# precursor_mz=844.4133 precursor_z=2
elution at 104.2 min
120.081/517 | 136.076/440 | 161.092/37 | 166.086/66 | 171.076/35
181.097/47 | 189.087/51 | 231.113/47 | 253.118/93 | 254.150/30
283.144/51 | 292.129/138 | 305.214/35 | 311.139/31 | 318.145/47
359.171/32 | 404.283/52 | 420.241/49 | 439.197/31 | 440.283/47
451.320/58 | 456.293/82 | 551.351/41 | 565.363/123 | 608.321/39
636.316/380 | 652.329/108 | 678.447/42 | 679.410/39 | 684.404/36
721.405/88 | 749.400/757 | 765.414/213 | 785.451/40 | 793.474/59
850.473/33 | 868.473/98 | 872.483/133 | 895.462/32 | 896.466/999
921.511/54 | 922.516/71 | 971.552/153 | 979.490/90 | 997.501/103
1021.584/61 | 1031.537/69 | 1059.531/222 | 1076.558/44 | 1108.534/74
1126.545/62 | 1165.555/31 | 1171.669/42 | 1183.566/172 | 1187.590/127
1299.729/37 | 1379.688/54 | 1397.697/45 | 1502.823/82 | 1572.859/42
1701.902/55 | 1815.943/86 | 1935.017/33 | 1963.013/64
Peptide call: [+304.2071]-DSEIFYQFTSF (99%)
Formula: C74[13C]7H111N13[15N]2O24; Matched intensity: 61%; Bonds covered: 8 of 10; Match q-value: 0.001; Species: Rattus norvegicus; Neutral mass: 1686.812 Da; Residues whose order the peaks leave open: S2-E3, F8-T9
Matched peaks:
| m/z | ion |
|---|---|
| 896.466 | b5+ |
| 749.400 | b4+ |
| 120.081 | imm F |
| 136.076 | imm Y |
| 636.316 | b3+ |
| 1059.531 | b6+ |
| 292.129 | internal-YQ |
| 1187.590 | b7+ |
| 868.473 | a5+ |
| 253.118 | y2+ |
| 721.405 | a4+ |
| 1031.537 | a6+ |
| 166.086 | y1+ |
| 189.087 | internal-TS |
| 283.144 | internal-FY-CO |
| 420.241 | b1+ |
| 608.321 | a3+ |
| 161.092 | internal-TS-CO |
| 171.076 | internal-TS-H2O |
| 305.214 | tag ion |
| 311.139 | internal-FY |
| 439.197 | internal-FYQ |

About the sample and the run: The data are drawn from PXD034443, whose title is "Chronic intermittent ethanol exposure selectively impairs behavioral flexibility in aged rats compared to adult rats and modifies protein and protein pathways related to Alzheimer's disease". Species of origin: Rattus norvegicus. Experimental condition: material: hippocampus; time: aged (70 weeks old at start); tmt mix: ethanol gavage and water gavage rats; fraction: 1. Proteolysis was carried out with trypsin. Source instrument: Q Exactive HF.